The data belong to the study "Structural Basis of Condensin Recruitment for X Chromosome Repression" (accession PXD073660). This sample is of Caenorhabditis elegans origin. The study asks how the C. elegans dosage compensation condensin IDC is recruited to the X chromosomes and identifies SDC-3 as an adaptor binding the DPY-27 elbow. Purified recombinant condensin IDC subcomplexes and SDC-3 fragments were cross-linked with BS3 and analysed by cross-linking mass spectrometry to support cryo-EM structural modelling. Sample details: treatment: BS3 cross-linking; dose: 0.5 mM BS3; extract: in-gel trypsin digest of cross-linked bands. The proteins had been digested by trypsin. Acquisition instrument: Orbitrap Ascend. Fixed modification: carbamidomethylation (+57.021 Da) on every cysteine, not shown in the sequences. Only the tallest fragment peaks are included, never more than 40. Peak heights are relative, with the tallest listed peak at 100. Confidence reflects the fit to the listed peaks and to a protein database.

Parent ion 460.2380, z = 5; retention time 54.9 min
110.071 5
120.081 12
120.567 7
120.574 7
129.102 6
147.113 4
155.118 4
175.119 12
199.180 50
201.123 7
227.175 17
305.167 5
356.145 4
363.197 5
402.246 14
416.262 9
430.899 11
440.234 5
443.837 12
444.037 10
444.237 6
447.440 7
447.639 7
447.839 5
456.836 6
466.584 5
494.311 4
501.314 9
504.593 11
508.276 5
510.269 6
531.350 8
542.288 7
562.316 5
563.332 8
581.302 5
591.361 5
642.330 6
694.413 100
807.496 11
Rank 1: [+26.0157]-EKIEM[+15.9949]LDLCLKDHEVNIR, 35%
Precursor neutral mass: 2296.154 Da
Interpreted peaks: 110.07 = Imm-H; 175.12 = y1+; 402.25 = y3+; 447.44 = prec-CH4SO^5; 447.64 = prec-CH4SO^5 isotope; 447.84 = prec-CH4SO^5 2nd isotope; 456.84 = prec-NH3^5; 501.31 = y4+; 504.59 = y12+++; 508.28 = b4-H2O+; 542.29 = y13+++; 562.32 = y9++; 642.33 = y10++